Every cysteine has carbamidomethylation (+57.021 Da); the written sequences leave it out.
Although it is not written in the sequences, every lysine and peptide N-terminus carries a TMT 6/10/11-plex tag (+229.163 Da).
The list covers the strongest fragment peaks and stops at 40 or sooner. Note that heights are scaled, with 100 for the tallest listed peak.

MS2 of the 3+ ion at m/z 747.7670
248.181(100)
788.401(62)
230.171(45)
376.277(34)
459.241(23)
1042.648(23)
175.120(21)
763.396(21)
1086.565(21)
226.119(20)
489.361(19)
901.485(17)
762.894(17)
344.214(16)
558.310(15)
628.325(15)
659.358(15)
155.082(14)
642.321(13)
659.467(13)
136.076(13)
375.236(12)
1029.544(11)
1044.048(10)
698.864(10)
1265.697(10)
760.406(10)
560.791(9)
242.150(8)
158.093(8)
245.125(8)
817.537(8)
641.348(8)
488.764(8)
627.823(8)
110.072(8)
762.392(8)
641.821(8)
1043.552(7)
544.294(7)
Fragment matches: 376.277 y1+ +K | 489.361 y2+ +I | 659.467 y4+ +GL | 817.537 y6+ +AS | 1042.648 y9+ +PGA | 344.214 b1+ +N | 459.241 b2+ +N[+0.9840] | 558.310 b3+ +V | 659.358 b4+ +T | 788.401 b5+ +E | 901.485 b6+ +I | 1029.544 b7+ +Q | 1086.565 b8+ +G | 641.348 b4-H2O+ | 760.406 a5+ | 155.082 internal-PG | 226.119 internal-PGA | 242.150 internal-IQ | 230.171 whole tag
Call: NN[+0.9840]VTEIQGIPGAASGLIK
How sure: fairly high
Also possible: N[+0.9840]NVTEIQGIPGAASGLIK, very low
Mods: deamidation on N2
Molecular formula: C93[13C]8H171N23[15N]2O31
Monoisotopic mass: 2240.2782 Da
Mass error: +0.4 ppm
Explained intensity: 54%
Protein: Solute carrier family 12 member 5 (Slc12a5, Q91V14)
Location: 361-378
Precursor neutral mass: 2240.279 Da
Order taken from the database: P10-A12, A13-S14, G15-L16

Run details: Species of origin: Mus musculus. Sample conditions: strain: C57BL/6J; material: pancreatic islets.